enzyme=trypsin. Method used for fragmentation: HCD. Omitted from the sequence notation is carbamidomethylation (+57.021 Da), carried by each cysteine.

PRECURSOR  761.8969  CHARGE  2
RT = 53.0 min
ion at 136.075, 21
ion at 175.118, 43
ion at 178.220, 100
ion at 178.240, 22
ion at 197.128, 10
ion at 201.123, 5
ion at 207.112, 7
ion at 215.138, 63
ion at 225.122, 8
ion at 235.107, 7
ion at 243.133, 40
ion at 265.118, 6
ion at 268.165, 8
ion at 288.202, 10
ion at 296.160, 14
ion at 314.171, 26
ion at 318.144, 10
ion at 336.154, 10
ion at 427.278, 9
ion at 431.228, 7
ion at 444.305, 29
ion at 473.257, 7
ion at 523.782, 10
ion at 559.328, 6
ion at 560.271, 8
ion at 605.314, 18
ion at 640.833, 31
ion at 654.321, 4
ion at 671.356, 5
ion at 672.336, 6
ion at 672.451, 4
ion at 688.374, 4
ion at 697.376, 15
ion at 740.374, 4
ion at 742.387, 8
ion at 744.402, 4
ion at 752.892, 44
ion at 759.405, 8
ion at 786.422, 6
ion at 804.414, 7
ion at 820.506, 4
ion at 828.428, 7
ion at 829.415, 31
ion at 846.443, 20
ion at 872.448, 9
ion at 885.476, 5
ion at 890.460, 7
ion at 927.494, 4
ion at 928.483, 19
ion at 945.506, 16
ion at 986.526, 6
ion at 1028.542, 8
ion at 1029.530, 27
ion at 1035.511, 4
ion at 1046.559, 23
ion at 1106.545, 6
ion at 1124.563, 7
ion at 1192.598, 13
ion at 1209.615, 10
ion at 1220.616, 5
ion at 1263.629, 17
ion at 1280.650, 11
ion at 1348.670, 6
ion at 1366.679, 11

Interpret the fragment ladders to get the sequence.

Given a precursor m/z of 761.8969 and a charge of 2+, the neutral mass equals 1521.779 Da.

y series from the C-terminal end, starting value H2O + H+ (19.018):
y1 175.118: +156.100 = R
y3 444.305: +269.187 = a gap that may be L/I + R (this step gives no order)
y4 559.328: +115.023 = D
y5 688.374: +129.046 = E
y6 759.405: +71.031 = A
y7 846.443: +87.038 = S
y8 945.506: +99.063 = V
y9 1046.559: +101.053 = T
y10 1209.615: +163.056 = Y
y11 1280.650: +71.035 = A
MH+ exceeds the last y ion by 242.14, corresponding to a gap that may be E + L/I, or K + N (this step gives no order)

From a start of one proton (1.007), the b ions read from the N-terminal end:
b2 243.133: +242.126 = a gap that may be E + L/I, or K + N (this step gives no order)
b3 314.171: +71.038 = A
b? 1348.670: +1034.499 = unidentified residues
From: last b ion; to: whole peptide (MH+ - H2O); difference: 156.11 = R

So far the sequence reads <gap 242.126>AYTVSAED<gap 269.187>R, with masses in place of the unread parts.

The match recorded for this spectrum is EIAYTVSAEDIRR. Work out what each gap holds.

242.126 = EI (calculated 242.127)
269.187 = IR (calculated 269.185)
Its calculated mass is 1521.779 Da, and the precursor gives 1521.779.

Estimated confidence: 98%
Fragment annotation:
ion	m/z
a2	215.138
precursor-18(2+)	752.892
y1	175.118
b2	243.133
y7-17	829.415
y11(2+)	640.833
y3	444.305
y9-17	1029.530
b3	314.171
y9	1046.559
imm. Y	136.075
y7	846.443
y8-17	928.483
y10(2+)	605.314
y11-17	1263.629
y8	945.506
y12(2+)	697.376
b3-18	296.160
y10-17	1192.598
y11	1280.650
AYT internal	336.154
y10	1209.615
y9(2+)	523.782
AYT-18 internal	318.144
y3-17	427.278
b2-18	225.122
b5-18	560.271
y6-17	742.387
y9-18	1028.542
y6	759.405
y7-18	828.428
AY-28 internal	207.112
y8(2+)	473.257
AY internal	235.107
b12	1348.670
y4	559.328
YT internal	265.118
TV internal	201.123
y5-17	671.356
y5	688.374
y8-18	927.494